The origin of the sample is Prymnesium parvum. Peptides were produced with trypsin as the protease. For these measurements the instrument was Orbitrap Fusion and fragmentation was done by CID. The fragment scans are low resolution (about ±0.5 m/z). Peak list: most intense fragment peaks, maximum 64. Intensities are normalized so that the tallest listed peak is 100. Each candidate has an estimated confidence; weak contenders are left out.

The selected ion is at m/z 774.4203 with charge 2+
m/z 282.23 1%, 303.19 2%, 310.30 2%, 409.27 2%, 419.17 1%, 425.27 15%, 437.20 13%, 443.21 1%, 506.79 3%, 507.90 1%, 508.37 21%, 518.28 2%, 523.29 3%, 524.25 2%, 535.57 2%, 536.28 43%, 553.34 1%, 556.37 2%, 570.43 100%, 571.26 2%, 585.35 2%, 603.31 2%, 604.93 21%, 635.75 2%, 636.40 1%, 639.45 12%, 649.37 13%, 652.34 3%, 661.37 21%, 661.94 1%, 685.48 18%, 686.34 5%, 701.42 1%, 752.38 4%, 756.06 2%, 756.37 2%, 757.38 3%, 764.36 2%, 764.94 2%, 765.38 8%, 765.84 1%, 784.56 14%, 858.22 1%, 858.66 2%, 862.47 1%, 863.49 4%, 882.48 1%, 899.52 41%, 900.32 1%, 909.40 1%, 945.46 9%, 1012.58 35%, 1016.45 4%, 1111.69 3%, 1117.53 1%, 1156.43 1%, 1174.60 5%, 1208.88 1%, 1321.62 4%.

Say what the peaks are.
y2 303.19 | y5 570.43 | y6 685.48 | y7 784.56 | y8 899.52 | y9 1012.58 | y9++ 506.79 | y10 1111.69 | y11++ 604.93 | y12++ 661.37 | b4 437.20 | b5 536.28 | b6 649.37 | b7 764.36 | b8 863.49 | y12-H2O++ 652.34 | a5 508.37 | precursor-H2O++ 765.38 | y5 M+1 571.26 | y6 M+1 686.34 | y8 M+1 900.32

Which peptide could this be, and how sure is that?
{"(pyro)-QDLPVIDVDPAVKR": 0.99}